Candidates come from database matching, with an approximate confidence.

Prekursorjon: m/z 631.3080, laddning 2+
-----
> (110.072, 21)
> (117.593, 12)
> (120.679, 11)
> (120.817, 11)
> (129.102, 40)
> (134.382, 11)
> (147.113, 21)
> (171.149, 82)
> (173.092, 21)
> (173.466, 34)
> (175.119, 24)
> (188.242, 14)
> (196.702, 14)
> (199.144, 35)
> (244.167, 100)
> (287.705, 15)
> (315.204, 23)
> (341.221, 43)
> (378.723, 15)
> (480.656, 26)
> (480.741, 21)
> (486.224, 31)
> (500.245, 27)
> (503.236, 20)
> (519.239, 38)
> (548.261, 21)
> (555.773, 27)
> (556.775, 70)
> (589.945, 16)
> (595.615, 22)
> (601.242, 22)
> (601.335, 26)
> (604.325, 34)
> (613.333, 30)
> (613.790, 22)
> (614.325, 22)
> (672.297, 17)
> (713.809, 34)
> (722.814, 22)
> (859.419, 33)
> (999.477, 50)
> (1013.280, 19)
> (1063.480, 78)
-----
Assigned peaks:
129.102 y1-18
147.113 y1
171.149 a2
199.144 b2
244.167 y2
315.204 y3
601.335 y6
859.419 y8
999.477 y10-64
1063.480 y10
Peptide call: VVGM(ox)EESQAAPK (0.99)
Modifications: oxidation on M4
Precursor error: -0.4 ppm
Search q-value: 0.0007
From protein: Protein phosphatase Slingshot homolog 3 (SSH3, Q8TE77)
Protein positions: 512-523
Species: Homo sapiens
Precursor neutral mass: 1260.601 Da
Residues the ladder does not order: G3-M4, S7-A9

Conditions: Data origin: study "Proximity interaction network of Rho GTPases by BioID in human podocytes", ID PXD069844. Organism of origin: Homo sapiens. Conditions of this sample: material: immortalized podocytes, streptavidin pulldown; treatment: BioID bait Rac1; genotype: nucleotide-free mutant. The proteins were cleaved with trypsin. Spectra were acquired on Orbitrap Fusion.